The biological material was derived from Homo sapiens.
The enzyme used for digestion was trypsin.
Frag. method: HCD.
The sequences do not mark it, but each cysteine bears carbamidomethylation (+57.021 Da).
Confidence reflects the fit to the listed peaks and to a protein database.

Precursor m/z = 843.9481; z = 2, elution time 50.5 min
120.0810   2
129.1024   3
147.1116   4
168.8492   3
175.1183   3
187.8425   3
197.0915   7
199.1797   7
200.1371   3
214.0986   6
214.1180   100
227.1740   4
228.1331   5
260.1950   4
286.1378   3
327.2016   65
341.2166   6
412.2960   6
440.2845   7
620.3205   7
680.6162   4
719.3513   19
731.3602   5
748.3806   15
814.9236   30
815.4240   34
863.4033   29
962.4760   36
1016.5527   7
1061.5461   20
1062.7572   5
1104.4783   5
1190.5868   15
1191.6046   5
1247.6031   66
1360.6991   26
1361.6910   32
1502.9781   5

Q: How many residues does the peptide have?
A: Peptide length = 16 residues.

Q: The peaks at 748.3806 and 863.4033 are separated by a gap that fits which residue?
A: Delta = 115.0227; match: aspartate (D) (residue mass 115.0269).

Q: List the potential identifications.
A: VNIIGEVVDQGSTN(deam)LK 99%

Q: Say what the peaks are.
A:
m/z 129.10: y1-H2O
m/z 147.11: y1
m/z 197.09: b2-NH3
m/z 199.18: internal-II-CO
m/z 200.14: internal-NI-CO
m/z 214.12: b2
m/z 227.17: internal-II
m/z 228.13: internal-NI
m/z 260.20: y2
m/z 286.14: internal-GEV
m/z 327.20: b3
m/z 341.22: internal-NII
m/z 440.28: b4
m/z 620.32: y6
m/z 731.36: y7-NH3
m/z 748.38: y7
m/z 863.40: y8
m/z 962.48: y9
m/z 1061.55: y10
m/z 1190.59: y11
m/z 1247.60: y12
m/z 1360.70: y13
m/z 1361.69: y13 M+1

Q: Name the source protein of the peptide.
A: Gamma-adducin (ADD3, Q9UEY8), residues 192 to 207.

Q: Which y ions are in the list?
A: y1, y2, y6, y7, y8, y9, y10, y11, y12 and y13.